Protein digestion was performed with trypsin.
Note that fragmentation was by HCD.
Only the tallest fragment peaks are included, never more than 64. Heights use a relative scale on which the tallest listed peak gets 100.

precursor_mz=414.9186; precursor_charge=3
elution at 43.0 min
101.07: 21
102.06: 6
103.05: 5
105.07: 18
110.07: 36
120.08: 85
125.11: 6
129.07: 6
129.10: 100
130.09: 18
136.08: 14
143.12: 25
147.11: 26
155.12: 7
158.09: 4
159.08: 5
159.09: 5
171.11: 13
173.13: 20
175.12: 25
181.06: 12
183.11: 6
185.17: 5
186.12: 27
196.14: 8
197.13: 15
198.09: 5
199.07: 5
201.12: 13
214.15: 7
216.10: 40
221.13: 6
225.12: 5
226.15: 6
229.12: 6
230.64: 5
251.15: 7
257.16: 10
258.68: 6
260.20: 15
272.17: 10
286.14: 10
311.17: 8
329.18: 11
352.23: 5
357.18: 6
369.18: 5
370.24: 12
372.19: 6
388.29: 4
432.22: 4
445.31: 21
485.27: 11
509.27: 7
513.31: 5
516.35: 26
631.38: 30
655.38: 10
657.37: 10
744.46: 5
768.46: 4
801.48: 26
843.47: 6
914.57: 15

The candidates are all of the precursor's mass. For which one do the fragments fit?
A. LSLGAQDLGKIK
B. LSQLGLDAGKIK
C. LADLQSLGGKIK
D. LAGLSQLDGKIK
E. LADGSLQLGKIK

Candidate B, LSQLGLDAGKIK.

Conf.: near certain, 99%
Peak identities: 147.11: y1 +K, 260.20: y2 +I, 388.29: y3 +K, 445.31: y4 +G, 516.35: y5 +A, 258.68: y5^2+, 631.38: y6 +D, 744.46: y7 +L, 801.48: y8 +G, 914.57: y9 +L, 201.12: b2 +LS, 329.18: b3 +Q, 129.10: y1-H2O, 130.09: y1-NH3, 513.31: y10-NH3^2+, 183.11: b2-H2O, 311.17: b3-H2O, 173.13: a2, 257.16: int. AGK, 286.14: int. GLD, 357.18: int. GLDA, 370.24: int. AGKI, 101.07: imm. Q